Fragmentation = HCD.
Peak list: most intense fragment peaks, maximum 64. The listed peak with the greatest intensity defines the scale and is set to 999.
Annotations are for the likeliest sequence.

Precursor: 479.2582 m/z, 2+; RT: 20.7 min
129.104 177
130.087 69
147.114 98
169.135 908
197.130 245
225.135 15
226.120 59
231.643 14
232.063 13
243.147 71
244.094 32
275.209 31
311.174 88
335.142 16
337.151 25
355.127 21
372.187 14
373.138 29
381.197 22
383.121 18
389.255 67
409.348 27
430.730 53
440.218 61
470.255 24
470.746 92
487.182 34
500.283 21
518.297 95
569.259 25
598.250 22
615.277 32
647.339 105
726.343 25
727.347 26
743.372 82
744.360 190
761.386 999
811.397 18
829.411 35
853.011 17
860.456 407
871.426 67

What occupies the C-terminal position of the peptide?
Residue: lysine (K).

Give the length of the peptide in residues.
Residue count: 8.

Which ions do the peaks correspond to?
[(147.114, "y(1) +K"), (275.209, "y(2) +K"), (389.255, "y(3) +N"), (518.297, "y(4) +E"), (647.339, "y(5) +E"), (761.386, "y(6) +N"), (381.197, "y(6)(2+)"), (860.456, "y(7) +V"), (430.730, "y(7)(2+)"), (197.130, "b(2) +PV"), (311.174, "b(3) +N"), (440.218, "b(4) +E"), (569.259, "b(5) +E"), (811.397, "b(7) +NK"), (129.104, "y(1)-H2O"), (130.087, "y(1)-NH3"), (500.283, "y(4)-H2O"), (743.372, "y(6)-H2O"), (744.360, "y(6)-NH3"), (372.187, "y(6)-H2O(2+)"), (169.135, "a(2)"), (470.255, "precursor-H2O(2+)"), (470.746, "precursor-NH3(2+)"), (243.147, "NK internal"), (244.094, "NE internal"), (355.127, "NEE-H2O internal"), (373.138, "NEE internal"), (487.182, "NEEN internal")]

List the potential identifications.
PVNEENKK
Est. probability: 0.99

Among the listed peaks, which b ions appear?
b2, b3, b4, b5 and b7.

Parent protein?
E3 ubiquitin-protein ligase SMURF2 (SMURF2, Q9HAU4), residues 572 to 579.